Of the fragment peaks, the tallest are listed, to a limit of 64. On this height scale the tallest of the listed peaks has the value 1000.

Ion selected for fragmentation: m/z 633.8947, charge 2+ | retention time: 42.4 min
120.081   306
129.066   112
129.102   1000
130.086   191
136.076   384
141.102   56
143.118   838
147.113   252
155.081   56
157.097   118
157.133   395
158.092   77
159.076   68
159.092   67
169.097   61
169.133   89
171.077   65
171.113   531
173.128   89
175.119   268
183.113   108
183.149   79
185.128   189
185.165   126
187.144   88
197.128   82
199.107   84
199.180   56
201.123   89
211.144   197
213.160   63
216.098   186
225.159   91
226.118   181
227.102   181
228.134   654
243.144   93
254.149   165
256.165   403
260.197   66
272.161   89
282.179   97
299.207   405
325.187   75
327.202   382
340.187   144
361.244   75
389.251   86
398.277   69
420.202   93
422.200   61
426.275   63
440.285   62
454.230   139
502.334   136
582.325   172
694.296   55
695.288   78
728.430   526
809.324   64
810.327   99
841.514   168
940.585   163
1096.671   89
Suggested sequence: AVGVVIPELNKK - 0.99
Monoisotopic mass: 1265.7707 Da
Precursor error: +3.3 ppm
Matched intensity: 55%
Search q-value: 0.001
Fragment annotation:
120.081   306 [?]
129.066   112 [?]
129.102   1000 [y1-H2O]
130.086   191 [y1-NH3]
136.076   384 [?]
141.102   56 [?]
143.118   838 [a2]
147.113   252 [y1]
155.081   56 [?]
157.097   118 [?]
157.133   395 [?]
158.092   77 [?]
159.076   68 [?]
159.092   67 [?]
169.097   61 [?]
169.133   89 [?]
171.077   65 [?]
171.113   531 [b2]
173.128   89 [?]
175.119   268 [?]
183.113   108 [?]
183.149   79 [?]
185.128   189 [?]
185.165   126 [?]
187.144   88 [?]
197.128   82 [?]
199.107   84 [?]
199.180   56 [?]
201.123   89 [?]
211.144   197 [?]
213.160   63 [?]
216.098   186 [?]
225.159   91 [?]
226.118   181 [?]
227.102   181 [?]
228.134   654 [b3]
243.144   93 [?]
254.149   165 [?]
256.165   403 [VGV internal]
260.197   66 [?]
272.161   89 [?]
282.179   97 [?]
299.207   405 [a4]
325.187   75 [?]
327.202   382 [b4]
340.187   144 [IPE internal]
361.244   75 [?]
389.251   86 [y3]
398.277   69 [a5]
420.202   93 [?]
422.200   61 [?]
426.275   63 [b5]
440.285   62 [?]
454.230   139 [PELN internal]
502.334   136 [y4]
582.325   172 [PELNK internal]
694.296   55 [?]
695.288   78 [?]
728.430   526 [y6]
809.324   64 [?]
810.327   99 [?]
841.514   168 [y7]
940.585   163 [y8]
1096.671   89 [y10]

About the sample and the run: Experimental condition: organism: wastewater treatment plant microbial community; extract: total protein, tryptic peptides. The peptides result from digestion with trypsin. These are HCD spectra acquired on Q Exactive Plus.